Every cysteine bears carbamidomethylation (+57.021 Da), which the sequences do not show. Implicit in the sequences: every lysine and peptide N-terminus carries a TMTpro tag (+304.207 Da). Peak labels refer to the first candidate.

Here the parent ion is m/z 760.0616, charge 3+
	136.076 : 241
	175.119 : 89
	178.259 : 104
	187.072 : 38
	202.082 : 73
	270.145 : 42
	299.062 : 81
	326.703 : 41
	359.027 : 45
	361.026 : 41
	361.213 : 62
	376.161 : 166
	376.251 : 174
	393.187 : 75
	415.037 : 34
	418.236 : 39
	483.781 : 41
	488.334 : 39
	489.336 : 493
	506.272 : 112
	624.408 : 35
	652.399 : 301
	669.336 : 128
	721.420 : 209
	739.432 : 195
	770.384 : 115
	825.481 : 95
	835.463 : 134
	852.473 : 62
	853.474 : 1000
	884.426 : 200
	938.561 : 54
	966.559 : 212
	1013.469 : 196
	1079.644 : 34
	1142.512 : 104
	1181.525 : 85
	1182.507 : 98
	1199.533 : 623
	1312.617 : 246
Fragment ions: 175.119 = y1; 393.187 = y2; 506.272 = y3; 669.336 = y4; 770.384 = y5; 884.426 = y6; 1013.469 = y7; 1142.512 = y8; 1199.533 = y9; 1312.617 = y10; 376.251 = b1; 489.336 = b2; 652.399 = b3; 739.432 = b4; 853.474 = b5; 966.559 = b6; 1079.644 = b7; 376.161 = y2-17; 1181.525 = y9-18; 1182.507 = y9-17; 721.420 = b4-18; 835.463 = b5-18; 624.408 = a3; 825.481 = a5; 938.561 = a6; 187.072 = int(GE); 202.082 = int(SN); 136.076 = immonium Y
Proposed peptide: ALYSNILGEENTYLW(+31.99)R (fairly confident, 90%)
Modifications: dioxidation on W15; Elemental formula: C97[13C]7H157N23[15N]2O32; Monoisotopic mass: 2277.1602 Da; Matched intensity: 90%; Organism: Mus musculus; Observed mass: 2277.163 Da

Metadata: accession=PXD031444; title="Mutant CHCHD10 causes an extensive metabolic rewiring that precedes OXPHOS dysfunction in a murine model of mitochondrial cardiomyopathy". The sample under study is from Mus musculus. Sample conditions: material: heart. Digestion protease: trypsin. Which instrument and fragmentation? Orbitrap Fusion Lumos and HCD.